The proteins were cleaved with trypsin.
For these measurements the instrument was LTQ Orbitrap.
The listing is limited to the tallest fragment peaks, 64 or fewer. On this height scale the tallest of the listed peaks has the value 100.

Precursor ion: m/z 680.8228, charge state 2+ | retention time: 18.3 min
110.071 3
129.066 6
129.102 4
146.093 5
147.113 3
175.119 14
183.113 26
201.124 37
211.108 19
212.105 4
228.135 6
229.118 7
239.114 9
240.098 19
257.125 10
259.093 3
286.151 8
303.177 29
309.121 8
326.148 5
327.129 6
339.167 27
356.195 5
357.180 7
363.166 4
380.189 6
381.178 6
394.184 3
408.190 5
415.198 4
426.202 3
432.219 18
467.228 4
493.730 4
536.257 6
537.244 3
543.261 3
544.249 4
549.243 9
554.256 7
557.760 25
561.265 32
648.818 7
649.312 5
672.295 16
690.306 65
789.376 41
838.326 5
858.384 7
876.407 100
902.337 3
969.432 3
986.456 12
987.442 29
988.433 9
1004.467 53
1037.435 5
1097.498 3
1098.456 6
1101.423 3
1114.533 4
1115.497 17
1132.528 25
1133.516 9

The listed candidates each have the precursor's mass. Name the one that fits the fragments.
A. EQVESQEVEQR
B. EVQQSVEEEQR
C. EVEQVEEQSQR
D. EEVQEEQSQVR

B, which is EVQQSVEEEQR.

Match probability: 99%
Marked peaks:
mz,ion
175.12,y1+
303.18,y2+
432.22,y3+
561.27,y4+
690.31,y5+
789.38,y6+
876.41,y7+
1004.47,y8+
1132.53,y9+
229.12,b2+
357.18,b3+
286.15,y2-NH3+
415.20,y3-NH3+
543.26,y4-H2O+
858.38,y7-H2O+
986.46,y8-H2O+
987.44,y8-NH3+
493.73,y8-H2O++
1115.50,y9-NH3+
557.76,y9-H2O++
211.11,b2-H2O+
339.17,b3-H2O+
467.23,b4-H2O+
554.26,b5-H2O+
201.12,a2+
228.14,internal VQ
257.13,internal QQ
259.09,internal EE
356.20,internal VQQ